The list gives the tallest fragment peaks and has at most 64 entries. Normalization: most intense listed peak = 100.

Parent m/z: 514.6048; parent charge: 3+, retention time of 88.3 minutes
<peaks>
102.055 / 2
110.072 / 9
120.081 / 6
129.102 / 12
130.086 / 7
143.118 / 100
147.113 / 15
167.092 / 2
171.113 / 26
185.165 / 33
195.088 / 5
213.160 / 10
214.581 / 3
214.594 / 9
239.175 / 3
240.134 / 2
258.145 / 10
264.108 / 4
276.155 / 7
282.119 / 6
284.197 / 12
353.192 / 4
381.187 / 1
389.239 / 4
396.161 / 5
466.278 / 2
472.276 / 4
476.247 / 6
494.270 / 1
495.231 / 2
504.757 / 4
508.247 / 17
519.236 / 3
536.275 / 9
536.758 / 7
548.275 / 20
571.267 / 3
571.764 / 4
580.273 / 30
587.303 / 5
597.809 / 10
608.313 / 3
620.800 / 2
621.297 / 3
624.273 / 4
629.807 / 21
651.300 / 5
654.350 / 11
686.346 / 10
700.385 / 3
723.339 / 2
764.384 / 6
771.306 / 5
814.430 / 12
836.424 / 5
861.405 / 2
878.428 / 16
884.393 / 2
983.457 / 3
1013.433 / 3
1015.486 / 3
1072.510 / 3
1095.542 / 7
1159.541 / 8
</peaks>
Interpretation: GILVSGHNLDM[Oxidation]LEK [confident]
Monoisotopic mass: 1540.7919 Da | Error: +0.4 ppm | Share of listed intensity explained: 89% | Cleavages seen: 12 of 13 | From protein: Hydroxylamine reductase (hcp, B9LA15)
Fragment matches: y1 147.113, y2 276.155, y3 389.239, y4 536.275, y5 651.300, y6 764.384, y7 878.428, y8 1015.486, y8^2 508.247, y9 1072.510, y9^2 536.758, y10 1159.541, y10^2 580.273, y11^2 629.807, y12^2 686.346, b2 171.113, b3 284.197, y1-18 129.102, y1-17 130.086, y2-18 258.145, y4-64 472.276, y5-64 587.303, y6-64 700.385, y7-64 814.430, y7-17 861.405, y8-64^2 476.247, y9-64^2 504.757, y10-64 1095.542, y10-64^2 548.275, y10-18^2 571.267, y10-17^2 571.764, y11-64^2 597.809, y11-18^2 620.800, y11-17^2 621.297, y12-64^2 654.350, a2 143.118, int. GH-28 167.092, int. LV-28 185.165, int. GH 195.088, int. LV 213.160, int. SGH-18 264.108, int. SGH 282.119, int. VSGH 381.187, int. SGHN 396.161, imm. E 102.055, imm. H 110.072

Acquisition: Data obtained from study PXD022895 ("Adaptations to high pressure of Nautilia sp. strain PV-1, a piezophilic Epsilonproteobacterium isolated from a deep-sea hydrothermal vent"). The biological material was derived from Nautilia sp. PV-1. The sample: strain: PV-1; material: cells; genome: NZ_CP026530. Digested with trypsin. The instrument used was Q Exactive HF.